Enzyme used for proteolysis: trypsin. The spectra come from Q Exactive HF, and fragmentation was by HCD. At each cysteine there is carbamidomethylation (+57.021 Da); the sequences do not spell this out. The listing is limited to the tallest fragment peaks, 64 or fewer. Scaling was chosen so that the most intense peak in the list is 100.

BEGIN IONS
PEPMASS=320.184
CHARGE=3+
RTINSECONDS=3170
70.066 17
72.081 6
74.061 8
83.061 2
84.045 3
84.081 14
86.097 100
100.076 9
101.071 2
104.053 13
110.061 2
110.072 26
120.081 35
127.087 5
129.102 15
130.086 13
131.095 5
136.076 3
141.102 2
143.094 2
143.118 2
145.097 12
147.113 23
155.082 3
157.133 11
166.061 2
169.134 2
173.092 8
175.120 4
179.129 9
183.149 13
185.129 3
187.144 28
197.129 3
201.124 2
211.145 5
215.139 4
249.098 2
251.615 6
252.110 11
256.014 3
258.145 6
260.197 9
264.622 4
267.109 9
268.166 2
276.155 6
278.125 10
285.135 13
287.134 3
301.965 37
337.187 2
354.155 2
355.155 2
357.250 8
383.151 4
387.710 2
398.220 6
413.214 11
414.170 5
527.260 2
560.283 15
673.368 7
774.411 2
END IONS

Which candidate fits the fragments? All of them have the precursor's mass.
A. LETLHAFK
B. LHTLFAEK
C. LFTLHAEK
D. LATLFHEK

LATLFHEK, option D. Series b and y, matched ions: 2 for A, 3 for B, 3 for C and 10 for D.

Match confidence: high, 99%
Fragment annotation: y1 147.113; y1 2+ 74.061; y2 276.155; y3 413.214; y4 560.283; y5 673.368; y5 2+ 337.187; y6 774.411; y6 2+ 387.710; b2 185.129; y1-H2O 129.102; y1-NH3 130.086; y2-H2O 258.145; b3-H2O 268.166; a2 157.133; int. AT-CO 145.097; int. AT-H2O 155.082; int. AT 173.092; int. TL-CO 187.144; int. TL-H2O 197.129; int. TL 215.139; int. HE-H2O 249.098; int. HE 267.109; int. FH 285.135; int. LFH 398.220; int. LFHE 527.260; imm E-H2O 84.045; imm K-NH3 84.081; imm L/I 86.097; imm H 110.072; imm F 120.081